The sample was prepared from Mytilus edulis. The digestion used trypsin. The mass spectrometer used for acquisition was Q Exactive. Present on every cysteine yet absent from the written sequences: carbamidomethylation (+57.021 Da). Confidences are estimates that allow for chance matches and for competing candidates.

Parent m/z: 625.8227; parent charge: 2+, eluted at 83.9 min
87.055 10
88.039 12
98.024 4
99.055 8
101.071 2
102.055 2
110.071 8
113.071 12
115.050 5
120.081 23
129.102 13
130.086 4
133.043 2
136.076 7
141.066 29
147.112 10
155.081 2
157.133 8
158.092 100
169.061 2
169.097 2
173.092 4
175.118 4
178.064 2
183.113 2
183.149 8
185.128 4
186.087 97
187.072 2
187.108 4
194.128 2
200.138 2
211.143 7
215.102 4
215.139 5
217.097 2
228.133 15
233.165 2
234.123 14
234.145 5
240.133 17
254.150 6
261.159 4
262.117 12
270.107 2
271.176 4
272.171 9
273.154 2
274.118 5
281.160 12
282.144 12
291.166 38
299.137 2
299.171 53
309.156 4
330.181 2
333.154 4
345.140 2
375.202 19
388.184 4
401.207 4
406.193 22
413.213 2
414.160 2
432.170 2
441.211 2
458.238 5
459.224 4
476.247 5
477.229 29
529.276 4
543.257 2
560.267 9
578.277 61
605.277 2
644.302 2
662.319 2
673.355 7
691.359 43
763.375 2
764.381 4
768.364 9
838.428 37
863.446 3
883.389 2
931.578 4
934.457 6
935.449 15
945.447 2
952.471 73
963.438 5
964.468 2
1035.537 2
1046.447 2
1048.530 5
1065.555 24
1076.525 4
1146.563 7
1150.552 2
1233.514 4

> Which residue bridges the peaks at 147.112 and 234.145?
A gap of 87.033 fits serine (S), residue mass 87.032.

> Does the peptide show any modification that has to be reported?
No, none to report.

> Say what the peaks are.
147.112 is y1, 234.145 is y2, 291.166 is y3, 406.193 is y4, 477.229 is y5, 578.277 is y6, 691.359 is y7, 838.428 is y8, 952.471 is y9, 1065.555 is y10, 186.087 is b2, 299.171 is b3, 413.213 is b4, 129.102 is y1-H2O, 130.086 is y1-NH3, 273.154 is y3-H2O, 388.184 is y4-H2O, 459.224 is y5-H2O, 560.267 is y6-H2O, 934.457 is y9-H2O, 935.449 is y9-NH3, 1048.530 is y10-NH3, 169.061 is b2-NH3, 281.160 is b3-H2O, 282.144 is b3-NH3, 543.257 is b5-NH3, 87.055 is a1, 158.092 is a2, 271.176 is a3, 155.081 is internal TA-H2O, 157.133 is internal AI-CO, 173.092 is internal TA, 185.128 is internal AI, 187.072 is internal AD, 200.138 is internal IN-CO, 215.139 is internal LT, 228.133 is internal IN, 233.165 is internal FL-CO, 234.123 is internal NF-CO, 261.159 is internal FL, 262.117 is internal NF, 345.140 is internal TADG, 375.202 is internal INF, 476.247 is internal NFLT, 88.039 is Imm-D, 120.081 is Imm-F

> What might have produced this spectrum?
NAINFLTADGSK - near certain